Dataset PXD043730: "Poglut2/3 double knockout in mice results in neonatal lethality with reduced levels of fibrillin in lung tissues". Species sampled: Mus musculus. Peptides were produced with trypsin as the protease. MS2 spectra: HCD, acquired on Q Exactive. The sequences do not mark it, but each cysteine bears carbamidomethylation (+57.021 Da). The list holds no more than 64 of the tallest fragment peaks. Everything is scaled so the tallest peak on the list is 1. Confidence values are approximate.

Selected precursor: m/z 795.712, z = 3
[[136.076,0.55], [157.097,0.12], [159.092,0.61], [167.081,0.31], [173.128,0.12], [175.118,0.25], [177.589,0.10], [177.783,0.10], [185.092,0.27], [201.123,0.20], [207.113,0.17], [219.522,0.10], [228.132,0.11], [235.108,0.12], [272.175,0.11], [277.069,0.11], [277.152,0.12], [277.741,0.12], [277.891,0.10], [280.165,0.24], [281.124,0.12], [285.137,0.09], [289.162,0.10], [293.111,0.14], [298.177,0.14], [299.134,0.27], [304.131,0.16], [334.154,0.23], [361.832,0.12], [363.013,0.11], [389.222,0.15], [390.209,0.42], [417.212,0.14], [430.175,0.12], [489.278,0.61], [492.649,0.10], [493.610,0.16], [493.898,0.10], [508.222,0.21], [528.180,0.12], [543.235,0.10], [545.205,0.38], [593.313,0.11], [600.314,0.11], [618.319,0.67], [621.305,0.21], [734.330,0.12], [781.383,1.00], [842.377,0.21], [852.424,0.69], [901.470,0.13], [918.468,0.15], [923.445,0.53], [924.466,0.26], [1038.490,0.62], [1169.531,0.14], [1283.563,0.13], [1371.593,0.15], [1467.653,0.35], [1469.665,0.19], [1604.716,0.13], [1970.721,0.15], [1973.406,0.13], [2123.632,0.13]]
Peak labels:
175.118,y_1 +R
289.162,y_2 +N
390.209,y_3 +T
489.278,y_4 +V
618.319,y_5 +E
781.383,y_6 +Y
852.424,y_7 +A
923.445,y_8 +A
1038.490,y_9 +D
1169.531,y_10 +M
1283.563,y_11 +N
1467.653,y_13 +PS
734.330,y_13^2
201.123,b_2 +IS
621.305,b_5 +SFW
918.468,b_8 +PSL
600.314,y_5-H2O
417.212,b_4-H2O
173.128,a_2
157.097,internal PS-CO
167.081,internal PS-H2O
185.092,internal PS
207.113,internal SF-CO
235.108,internal SF
280.165,internal PSL-H2O
281.124,internal PSN-H2O
293.111,internal YE
298.177,internal PSL
299.134,internal PSN
334.154,internal FW
430.175,internal PSNM
508.222,internal SSFW
545.205,internal PSNMD
136.076,imm. Y
159.092,imm. W
Leading candidate: ISSFWPSLPSNMDAAYEVTNR (firm, 99%)
Modified residues: none
Chemical formula: C106H157N27O34S
Theoretical neutral mass: 2384.1107 Da
Protein: Stromelysin-1 (Mmp3, P28862)
Protein positions: 329-349
Precursor neutral mass: 2384.114 Da